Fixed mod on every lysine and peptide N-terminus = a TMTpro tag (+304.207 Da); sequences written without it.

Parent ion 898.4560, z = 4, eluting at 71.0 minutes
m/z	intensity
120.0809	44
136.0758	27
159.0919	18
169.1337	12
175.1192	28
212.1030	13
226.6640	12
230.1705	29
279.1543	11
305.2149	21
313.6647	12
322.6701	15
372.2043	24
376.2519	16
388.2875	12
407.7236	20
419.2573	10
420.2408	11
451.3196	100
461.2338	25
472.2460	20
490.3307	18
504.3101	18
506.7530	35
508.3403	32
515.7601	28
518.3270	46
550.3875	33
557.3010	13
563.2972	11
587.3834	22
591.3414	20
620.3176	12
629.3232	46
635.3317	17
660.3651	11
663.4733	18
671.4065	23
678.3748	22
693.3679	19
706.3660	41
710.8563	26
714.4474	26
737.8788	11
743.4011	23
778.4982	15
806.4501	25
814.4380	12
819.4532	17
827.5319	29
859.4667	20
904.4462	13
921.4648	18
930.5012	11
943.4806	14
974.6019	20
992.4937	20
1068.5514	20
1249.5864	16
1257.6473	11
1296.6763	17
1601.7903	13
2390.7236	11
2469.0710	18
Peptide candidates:
  DHSVAESLNYVASWNMSM(+15.99)LQTQDLVK | toss-up, 55%
  DHSVAESLNYVASWNM(+15.99)SMLQTQDLVK | toss-up, 40%
These differ only in where the modification sits.
Taxon: Homo sapiens
Annotated peaks (top candidate): 136.0758 immonium Y | 159.0919 immonium W | 279.1543 b2^2+ | 305.2149 intact tag | 313.6647 b3-H2O^2+ | 322.6701 b3^2+ | 372.2043 b4^2+ | 407.7236 b5^2+ | 420.2408 b1 | 451.3196 y1 | 472.2460 b6^2+ | 504.3101 y6^2+ | 506.7530 b7-H2O^2+ | 515.7601 b7^2+ | 550.3875 y2 | 557.3010 b2 | 563.2972 b8-H2O^2+ | 620.3176 b9-H2O^2+ | 629.3232 b9^2+ | 663.4733 y3 | 710.8563 b10^2+ | 743.4011 b4 | 778.4982 y4 | 814.4380 b5 | 943.4806 b6 | 992.4937 y14-NH3^2+ | 1257.6473 b9

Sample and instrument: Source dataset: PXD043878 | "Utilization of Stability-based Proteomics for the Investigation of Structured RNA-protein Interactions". Sample source (organism): Homo sapiens. Sample details: strain: LNCaP; material: nuclear lysate. The enzyme used for digestion was trypsin. Which instrument and fragmentation? Orbitrap Exploris 480 and HCD.